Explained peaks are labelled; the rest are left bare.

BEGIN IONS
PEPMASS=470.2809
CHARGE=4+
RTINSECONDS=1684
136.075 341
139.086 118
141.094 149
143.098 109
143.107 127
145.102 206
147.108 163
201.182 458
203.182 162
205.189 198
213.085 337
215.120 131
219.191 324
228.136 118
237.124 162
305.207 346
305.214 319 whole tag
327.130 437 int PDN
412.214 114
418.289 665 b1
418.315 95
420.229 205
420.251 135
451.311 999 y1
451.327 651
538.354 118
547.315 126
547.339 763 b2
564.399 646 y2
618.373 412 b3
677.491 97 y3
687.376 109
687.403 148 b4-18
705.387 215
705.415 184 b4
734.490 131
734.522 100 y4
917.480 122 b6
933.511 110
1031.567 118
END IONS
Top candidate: (itraq8)-LEASPDNIGILK(itraq8)
Certainty: near certain, 99%
Lower-ranked matches: none
Mods: an iTRAQ 8-plex tag on the N-terminus and an iTRAQ 8-plex tag on K12
Theoretical neutral mass: 1877.1083 Da
Matched intensity: 47%
Cleavages seen: 9 of 11
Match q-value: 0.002
From protein: Thioredoxin-like protein Clot (Ahy_A07g036163, A0A444Y1T0)
Protein's organism: Arachis hypogaea
Observed mass: 1877.094 Da

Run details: Organism of origin: Arachis hypogaea. Experimental condition: run type: fraction series; material: shell; extract: high-pH reversed-phase peptide fraction; itraq channels: mixed treatment conditions. Digestion protease: trypsin. Measurements were performed with TripleTOF 5600 as the instrument.